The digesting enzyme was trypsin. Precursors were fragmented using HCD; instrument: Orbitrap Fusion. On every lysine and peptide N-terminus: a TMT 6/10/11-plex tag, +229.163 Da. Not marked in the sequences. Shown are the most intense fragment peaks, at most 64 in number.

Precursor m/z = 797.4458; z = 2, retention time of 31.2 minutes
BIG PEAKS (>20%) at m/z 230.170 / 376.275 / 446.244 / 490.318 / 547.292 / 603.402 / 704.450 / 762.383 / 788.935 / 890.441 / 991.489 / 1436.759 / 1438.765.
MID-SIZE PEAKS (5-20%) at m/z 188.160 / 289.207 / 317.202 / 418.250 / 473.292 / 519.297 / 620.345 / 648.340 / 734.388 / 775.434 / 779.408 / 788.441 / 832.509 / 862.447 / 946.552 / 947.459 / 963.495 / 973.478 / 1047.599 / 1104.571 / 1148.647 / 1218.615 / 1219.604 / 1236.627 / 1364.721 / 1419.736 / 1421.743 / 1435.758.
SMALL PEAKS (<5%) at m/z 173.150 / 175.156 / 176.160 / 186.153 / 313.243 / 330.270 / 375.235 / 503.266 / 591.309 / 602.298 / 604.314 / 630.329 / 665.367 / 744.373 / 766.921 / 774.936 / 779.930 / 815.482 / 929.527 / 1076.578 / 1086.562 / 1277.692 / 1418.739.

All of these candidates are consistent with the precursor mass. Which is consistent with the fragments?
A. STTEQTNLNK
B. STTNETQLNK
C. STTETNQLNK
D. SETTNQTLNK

Option D. Looking at matched b and y ions, we get 12 for A, 12 for B, 12 for C and 18 for D.

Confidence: 99%
Fragment assignments: cleaved tag = 230.17 | y2+ = 490.32 | b2+ = 446.24 | y1+ = 376.28 | prec-NH3++ = 788.94 | b6+ = 890.44 | b5+ = 762.38 | y4+ = 704.45 | y3+ = 603.40 | b7+ = 991.49 | b3+ = 547.29 | b1+ = 317.20 | b4+ = 648.34 | a2+ = 418.25 | prec-H2O++ = 788.44 | y6+ = 946.55 | b8+ = 1104.57 | y5+ = 832.51 | y7+ = 1047.60 | a6+ = 862.45 | y8+ = 1148.65 | b9+ = 1218.62 | b7-H2O+ = 973.48 | a1+ = 289.21 | a3+ = 519.30 | a4+ = 620.35 | a5+ = 734.39 | a7+ = 963.50 | y2-NH3+ = 473.29 | y5-NH3+ = 815.48 | b8-H2O+ = 1086.56 | y9+ = 1277.69 | b4-H2O+ = 630.33 | a8+ = 1076.58 | y6-NH3+ = 929.53 | b5-H2O+ = 744.37